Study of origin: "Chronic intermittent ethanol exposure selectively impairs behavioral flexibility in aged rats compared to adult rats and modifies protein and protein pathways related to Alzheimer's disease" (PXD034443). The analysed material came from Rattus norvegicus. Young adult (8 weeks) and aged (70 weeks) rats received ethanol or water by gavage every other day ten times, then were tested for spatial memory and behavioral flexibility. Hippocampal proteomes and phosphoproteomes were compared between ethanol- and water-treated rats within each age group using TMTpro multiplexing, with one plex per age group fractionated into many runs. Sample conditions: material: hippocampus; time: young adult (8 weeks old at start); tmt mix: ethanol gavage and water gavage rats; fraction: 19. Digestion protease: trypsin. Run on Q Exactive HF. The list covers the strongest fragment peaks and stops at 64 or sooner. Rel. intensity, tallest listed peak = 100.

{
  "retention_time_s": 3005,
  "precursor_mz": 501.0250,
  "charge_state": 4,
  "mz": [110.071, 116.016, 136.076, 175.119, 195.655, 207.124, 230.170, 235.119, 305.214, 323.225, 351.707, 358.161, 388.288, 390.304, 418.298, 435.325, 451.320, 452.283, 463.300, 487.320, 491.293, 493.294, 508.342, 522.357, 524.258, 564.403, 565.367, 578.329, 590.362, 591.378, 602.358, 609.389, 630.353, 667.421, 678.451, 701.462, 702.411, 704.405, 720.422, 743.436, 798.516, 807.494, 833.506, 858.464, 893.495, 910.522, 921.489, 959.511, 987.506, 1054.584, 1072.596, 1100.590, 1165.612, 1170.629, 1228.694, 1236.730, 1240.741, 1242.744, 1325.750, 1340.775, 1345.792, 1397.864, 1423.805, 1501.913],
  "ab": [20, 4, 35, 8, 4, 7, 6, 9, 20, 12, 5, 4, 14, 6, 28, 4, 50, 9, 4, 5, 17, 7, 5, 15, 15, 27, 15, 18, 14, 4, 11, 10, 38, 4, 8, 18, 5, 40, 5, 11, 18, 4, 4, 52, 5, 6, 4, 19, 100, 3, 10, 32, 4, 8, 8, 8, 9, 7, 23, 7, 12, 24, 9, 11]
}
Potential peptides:
1. (tmtpro)-TSHIDELYESAK(tmtpro), confident, 99%
Formula: C76[13C]14H143N17[15N]4O29
Precursor mass error: -0.1 ppm
Matched intensity: 48%
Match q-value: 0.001
Protein match: Glutaminase kidney isoform, mitochondrial (Gls, P13264)
Organism: Rattus norvegicus
Neutral mass: 2000.071 Da
Ion assignments: 451.32 is y1, 522.36 is y2, 609.39 is y3, 493.29 is b2, 630.35 is b3, 743.44 is b4, 858.46 is b5, 987.51 is b6, 1100.59 is b7, 591.38 is y3-H2O, 720.42 is y4-H2O, 602.36 is a3, 959.51 is a6, 1072.60 is a7, 358.16 is IDE internal, 110.07 is H immonium, 136.08 is Y immonium, 305.21 is intact tag